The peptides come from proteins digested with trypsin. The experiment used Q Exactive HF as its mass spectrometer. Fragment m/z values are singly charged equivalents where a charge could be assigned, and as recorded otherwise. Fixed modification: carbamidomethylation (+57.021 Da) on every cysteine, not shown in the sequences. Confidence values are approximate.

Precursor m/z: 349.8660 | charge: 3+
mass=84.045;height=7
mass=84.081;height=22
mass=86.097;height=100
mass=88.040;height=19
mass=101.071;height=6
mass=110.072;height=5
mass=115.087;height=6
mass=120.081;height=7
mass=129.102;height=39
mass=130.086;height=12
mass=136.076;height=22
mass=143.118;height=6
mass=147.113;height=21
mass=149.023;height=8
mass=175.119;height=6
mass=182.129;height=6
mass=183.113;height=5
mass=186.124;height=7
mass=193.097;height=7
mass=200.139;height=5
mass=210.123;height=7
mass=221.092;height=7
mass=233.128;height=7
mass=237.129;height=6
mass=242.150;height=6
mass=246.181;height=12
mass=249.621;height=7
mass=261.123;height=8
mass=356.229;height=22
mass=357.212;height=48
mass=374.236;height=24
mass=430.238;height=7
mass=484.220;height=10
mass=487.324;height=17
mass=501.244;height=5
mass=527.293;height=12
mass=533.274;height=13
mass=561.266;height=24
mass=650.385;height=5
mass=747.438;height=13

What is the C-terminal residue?
K, that is, lysine.

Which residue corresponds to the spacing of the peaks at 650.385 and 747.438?
The separation is 97.053, consistent with proline (P) at residue mass 97.053.

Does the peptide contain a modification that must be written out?
No modification to report.

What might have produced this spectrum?
1. DGKPYIQVK, near certain

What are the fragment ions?
84.05,imm Q-NH3
84.08,imm K-NH3
86.10,imm L/I
88.04,a1
101.07,imm Q
129.10,y1-H2O
130.09,y1-NH3
136.08,imm Y
147.11,y1
186.12,internal-GK
233.13,internal-PY-CO
242.15,internal-IQ
246.18,y2
261.12,internal-PY
356.23,y3-H2O
357.21,y3-NH3
374.24,y3
487.32,y4
533.27,a5
561.27,b5
650.39,y5
747.44,y6

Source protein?
Heat shock 70 kDa protein BIP1 (BIP1, Q9LKR3), residues 129 to 137 (not unique: other genes encoding it, 6).

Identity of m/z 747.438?
The signal at m/z 747.438 is annotated y6: the last 6 residues (PYIQVK), charge 1+.